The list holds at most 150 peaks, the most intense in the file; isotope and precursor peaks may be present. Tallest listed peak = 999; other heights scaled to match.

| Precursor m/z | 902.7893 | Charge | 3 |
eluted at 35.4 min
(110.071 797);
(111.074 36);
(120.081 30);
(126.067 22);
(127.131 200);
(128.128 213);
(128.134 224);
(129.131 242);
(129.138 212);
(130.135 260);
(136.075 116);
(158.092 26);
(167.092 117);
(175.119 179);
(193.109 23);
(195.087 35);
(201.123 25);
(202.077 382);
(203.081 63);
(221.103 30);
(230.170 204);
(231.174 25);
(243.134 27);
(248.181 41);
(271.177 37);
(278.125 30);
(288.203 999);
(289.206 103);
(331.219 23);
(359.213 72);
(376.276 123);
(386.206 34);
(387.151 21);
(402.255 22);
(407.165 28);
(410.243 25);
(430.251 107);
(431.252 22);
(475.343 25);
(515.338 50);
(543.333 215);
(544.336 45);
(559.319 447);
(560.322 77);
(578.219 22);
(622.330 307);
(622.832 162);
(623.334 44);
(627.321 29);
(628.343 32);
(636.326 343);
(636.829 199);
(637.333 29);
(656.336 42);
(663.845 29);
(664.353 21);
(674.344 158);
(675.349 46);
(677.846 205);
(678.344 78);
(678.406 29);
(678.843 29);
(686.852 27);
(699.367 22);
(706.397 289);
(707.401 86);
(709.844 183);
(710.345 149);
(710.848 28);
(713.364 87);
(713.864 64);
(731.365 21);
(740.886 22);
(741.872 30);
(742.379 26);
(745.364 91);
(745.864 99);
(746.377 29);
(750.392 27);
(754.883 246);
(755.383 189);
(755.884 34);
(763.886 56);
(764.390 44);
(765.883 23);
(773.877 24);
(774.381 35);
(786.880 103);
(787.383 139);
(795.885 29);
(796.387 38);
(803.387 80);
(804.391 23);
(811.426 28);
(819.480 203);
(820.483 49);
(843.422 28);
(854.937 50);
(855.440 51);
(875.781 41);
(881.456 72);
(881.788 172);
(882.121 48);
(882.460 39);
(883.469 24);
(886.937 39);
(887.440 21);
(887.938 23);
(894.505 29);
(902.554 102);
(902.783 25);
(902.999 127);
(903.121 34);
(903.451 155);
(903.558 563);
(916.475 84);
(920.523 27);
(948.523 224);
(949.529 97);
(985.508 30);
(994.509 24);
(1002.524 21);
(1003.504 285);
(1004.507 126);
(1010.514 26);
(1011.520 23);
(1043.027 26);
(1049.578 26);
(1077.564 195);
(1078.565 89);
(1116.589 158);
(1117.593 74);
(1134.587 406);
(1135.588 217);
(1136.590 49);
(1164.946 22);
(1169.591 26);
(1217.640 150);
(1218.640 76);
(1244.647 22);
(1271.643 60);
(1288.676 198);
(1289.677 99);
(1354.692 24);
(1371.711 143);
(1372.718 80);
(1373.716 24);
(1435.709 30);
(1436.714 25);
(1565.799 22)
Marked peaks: 175.119 is y1 +R, 288.203 is y2 +I, 559.319 is y5 +GVD, 674.344 is y6 +N[Deamidated], 803.387 is y7 +E, 916.475 is y8 +L, 1003.504 is y9 +S, 1116.589 is y10 +I, 1217.640 is y11 +T, 1288.676 is y12 +A, 1435.709 is y13 +M[Oxidation], 786.880 is y14++ +H, 359.213 is b1 +[TMT6plex]-E, 430.251 is b2 +A, 543.333 is b3 +I, 706.397 is b4 +Y, 819.480 is b5 +L, 948.523 is b6 +E, 1077.564 is b7 +E, 1134.587 is b8 +G, 1271.643 is b9 +H, 636.326 is b9++, 709.844 is b10++ +M[Oxidation], 745.364 is b11++ +A, 795.885 is b12++ +T, 158.092 is y1-NH3, 271.177 is y2-NH3, 386.206 is y3-NH3, 656.336 is y6-H2O, 1371.711 is y13-CH4SO, 754.883 is y14-CH4SO++, 1565.799 is y15-CH4SO, 627.321 is b9-H2O++, 1354.692 is b10-CH4SO, 843.422 is b13-H2O++, 886.937 is b14-H2O++, 331.219 is a1, 402.255 is a2, 515.338 is a3, 678.406 is a4, 920.523 is a6, 881.456 is precursor-CH4SO+++, 902.783 is precursor+++, 167.092 is GH-CO internal, 195.087 is GH internal, 201.123 is IS internal, 243.134 is LE internal, 387.151 is N[Deamidated]GVD internal, 110.071 is imm. H, 136.075 is imm. Y, 230.170 is tag ion, 127.131 is reporter, 128.128 is reporter, 128.134 is reporter, 129.131 is reporter, 129.138 is reporter, 130.135 is reporter, 111.074 is imm. H 13C, 231.174 is tag ion 13C, 289.206 is y2 13C, 431.252 is b2 13C, 544.336 is b3 13C, 560.322 is y5 13C, 636.829 is b9++ 13C, 637.333 is b9++ 13C2, 675.349 is y6 13C, 707.401 is b4 13C, 710.345 is b10++ 13C, 710.848 is b10++ 13C2, 745.864 is b11++ 13C, 755.383 is y14-CH4SO++ 13C, 755.884 is y14-CH4SO++ 13C2, 787.383 is y14++ 13C, 796.387 is b12++ 13C, 804.391 is y7 13C, 820.483 is b5 13C, 881.788 is precursor-CH4SO+++ 13C, 882.121 is precursor-CH4SO+++ 13C2, 882.460 is precursor-CH4SO+++ 13C3, 887.440 is b14-H2O++ 13C, 887.938 is b14-H2O++ 13C2, 903.121 is precursor+++ 13C, 949.529 is b6 13C, 1004.507 is y9 13C, 1078.565 is b7 13C, 1117.593 is y10 13C, 1135.588 is b8 13C, 1136.590 is b8 13C2, 1218.640 is y11 13C, 1289.677 is y12 13C, 1372.718 is y13-CH4SO 13C, 1373.716 is y13-CH4SO 13C2, 1436.714 is y13 13C
Top candidate: [TMT6plex]-EAIYLEEGHM[Oxidation]ATISLEN[Deamidated]GVDIR
ID confidence: 0.99
Not ruled out: none found
Modified residues: a TMT 6/10/11-plex tag on the N-terminus, oxidation on M10 and deamidation on N17
Molecular formula: C114[13C]4H189N28[15N]O41S
Share of listed intensity explained: 76%
Cleavages seen: 19 of 21
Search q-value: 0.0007
Neutral mass: 2705.346 Da
Residues whose order the peaks leave open: G18-D20

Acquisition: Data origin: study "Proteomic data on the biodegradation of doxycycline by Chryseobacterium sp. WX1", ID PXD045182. Organism: Chryseobacterium sp. P567. Experimental condition: strain: WX1; material: cells; time: 24 h; medium: doxycycline degradation medium. For digestion, trypsin was used. Run on Orbitrap Exploris 480, fragmented with HCD.